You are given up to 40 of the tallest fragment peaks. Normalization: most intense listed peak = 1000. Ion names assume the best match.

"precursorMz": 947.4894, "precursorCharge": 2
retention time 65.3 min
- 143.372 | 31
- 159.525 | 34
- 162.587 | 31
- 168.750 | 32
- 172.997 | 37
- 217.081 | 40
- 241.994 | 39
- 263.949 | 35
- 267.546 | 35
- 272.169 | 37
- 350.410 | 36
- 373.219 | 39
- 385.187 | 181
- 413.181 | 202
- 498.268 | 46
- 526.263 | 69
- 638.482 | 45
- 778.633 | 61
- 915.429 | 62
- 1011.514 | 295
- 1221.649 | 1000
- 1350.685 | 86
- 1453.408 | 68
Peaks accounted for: 373.219 y_3, 1011.514 y_9, 1221.649 y_11, 1350.685 y_12, 413.181 b_4-H2O, 526.263 b_5-H2O
Proposed peptide: EPGFLEPLPADQVQPTR, 0.90
Elemental formula: C85H132N22O27
Cleavages seen: 4 of 16
Organism: Paramecium tetraurelia
Precursor neutral mass: 1892.964 Da
Residues whose order the peaks leave open: E1-L5, P7-L8, P9-Q14, P15-R17

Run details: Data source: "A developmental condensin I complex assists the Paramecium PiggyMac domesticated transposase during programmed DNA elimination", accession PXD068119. This sample is of Paramecium tetraurelia origin. Proteolysis was carried out with trypsin. The mass spectrometer was timsTOF Pro 2.